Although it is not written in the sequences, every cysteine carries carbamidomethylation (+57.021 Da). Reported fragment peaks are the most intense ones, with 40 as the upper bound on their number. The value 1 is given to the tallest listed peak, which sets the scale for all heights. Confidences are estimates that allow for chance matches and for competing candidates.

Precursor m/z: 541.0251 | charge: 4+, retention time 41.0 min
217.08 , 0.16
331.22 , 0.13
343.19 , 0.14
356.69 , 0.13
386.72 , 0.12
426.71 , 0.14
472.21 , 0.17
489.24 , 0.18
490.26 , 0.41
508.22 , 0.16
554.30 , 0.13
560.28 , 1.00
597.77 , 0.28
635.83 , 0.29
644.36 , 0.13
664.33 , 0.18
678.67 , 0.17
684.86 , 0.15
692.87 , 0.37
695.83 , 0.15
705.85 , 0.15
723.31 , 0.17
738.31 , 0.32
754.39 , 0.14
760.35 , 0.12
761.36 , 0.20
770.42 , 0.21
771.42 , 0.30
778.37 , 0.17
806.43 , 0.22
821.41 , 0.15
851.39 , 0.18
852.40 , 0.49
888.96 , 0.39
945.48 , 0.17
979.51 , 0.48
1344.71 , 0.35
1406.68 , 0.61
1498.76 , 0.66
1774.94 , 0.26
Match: LGTDYLDLYQLHWPDRR (99%)
Chemical formula: C99H145N27O28
Bond coverage: 10 of 16
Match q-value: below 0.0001
Protein: Tas protein (CCNA_03777, A0A0H3CEA3)
Species: Caulobacter vibrioides
Order taken from the database: L1-G2, L11-D15
Peak labels: 331.22: y2; 490.26: y7^2; 554.30: y8^2; 635.83: y9^2; 664.33: y15^3; 760.35: b7-H2O; 778.37: b7; 806.43: y12^2; 945.48: y14^2; 979.51: y7; 1498.76: y11; 1774.94: y13

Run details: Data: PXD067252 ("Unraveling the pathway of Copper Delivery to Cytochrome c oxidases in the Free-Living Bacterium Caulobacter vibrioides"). The material is from Caulobacter vibrioides NA1000. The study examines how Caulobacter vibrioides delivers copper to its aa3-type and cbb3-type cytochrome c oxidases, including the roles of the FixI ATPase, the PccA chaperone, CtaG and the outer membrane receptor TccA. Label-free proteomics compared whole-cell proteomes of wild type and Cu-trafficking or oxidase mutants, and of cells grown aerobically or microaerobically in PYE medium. Conditions of this sample: strain: NA1000; material: whole cells. The protease used was trypsin. The mass spectrometer used for acquisition was timsTOF Pro.